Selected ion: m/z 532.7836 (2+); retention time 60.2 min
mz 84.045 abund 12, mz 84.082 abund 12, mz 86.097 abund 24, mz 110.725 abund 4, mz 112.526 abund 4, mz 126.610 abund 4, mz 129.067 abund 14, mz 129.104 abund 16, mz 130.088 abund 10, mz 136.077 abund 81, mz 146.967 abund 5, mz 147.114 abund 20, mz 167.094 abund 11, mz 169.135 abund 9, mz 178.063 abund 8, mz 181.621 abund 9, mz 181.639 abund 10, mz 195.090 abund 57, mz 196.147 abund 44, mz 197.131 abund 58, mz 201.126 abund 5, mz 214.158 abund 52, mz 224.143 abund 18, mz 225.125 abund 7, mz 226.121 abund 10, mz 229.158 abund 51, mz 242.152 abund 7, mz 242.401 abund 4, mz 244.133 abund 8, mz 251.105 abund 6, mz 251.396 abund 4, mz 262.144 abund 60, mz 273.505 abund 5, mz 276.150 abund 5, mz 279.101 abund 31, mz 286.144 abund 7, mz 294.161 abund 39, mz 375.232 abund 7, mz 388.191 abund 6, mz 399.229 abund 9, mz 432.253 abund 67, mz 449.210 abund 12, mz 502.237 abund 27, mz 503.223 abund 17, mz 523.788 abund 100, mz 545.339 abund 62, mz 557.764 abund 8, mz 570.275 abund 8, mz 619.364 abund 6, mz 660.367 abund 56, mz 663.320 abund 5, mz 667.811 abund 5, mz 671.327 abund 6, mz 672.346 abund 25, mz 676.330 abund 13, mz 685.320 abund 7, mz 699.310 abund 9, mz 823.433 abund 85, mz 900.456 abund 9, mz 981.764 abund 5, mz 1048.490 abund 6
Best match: QIYDIGIDK (99%)
Modified residues: none | Molecular formula: C48H77N11O16 | Theoretical neutral mass: 1063.5550 Da | Mass error: -2.2 ppm | Matched intensity: 66% | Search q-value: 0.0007 | Specificity: one end was not made by the enzyme
Explained peaks: 84.045 [imm Q-NH3], 84.082 [imm K-NH3], 86.097 [imm L/I], 129.104 [y(1)-H2O], 130.088 [y(1)-NH3], 136.077 [imm Y], 147.114 [y(1)], 214.158 [a(2)], 224.143 [b(2)-H2O], 225.125 [b(2)-NH3], 242.152 [b(2)], 244.133 [y(2)-H2O], 251.105 [internal YD-CO], 262.144 [y(2)], 279.101 [internal YD], 286.144 [internal DIG], 375.232 [y(3)], 388.191 [b(3)-NH3], 399.229 [internal DIGI], 432.253 [y(4)], 449.210 [internal YDIG], 502.237 [b(4)-H2O], 503.223 [b(4)-NH3], 523.788 [precursor-H2O^2], 545.339 [y(5)], 660.367 [y(6)], 672.346 [b(6)-H2O], 823.433 [y(7)], 900.456 [b(8)-H2O]

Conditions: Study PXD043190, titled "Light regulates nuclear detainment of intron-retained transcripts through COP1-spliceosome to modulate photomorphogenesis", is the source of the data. Source species: Arabidopsis thaliana. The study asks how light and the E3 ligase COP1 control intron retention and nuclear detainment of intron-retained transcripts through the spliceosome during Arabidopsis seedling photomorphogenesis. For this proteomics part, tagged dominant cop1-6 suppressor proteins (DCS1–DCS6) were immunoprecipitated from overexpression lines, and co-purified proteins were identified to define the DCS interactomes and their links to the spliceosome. Digestion enzyme: trypsin. The instrument in this experiment was Orbitrap Fusion; ions were fragmented by HCD.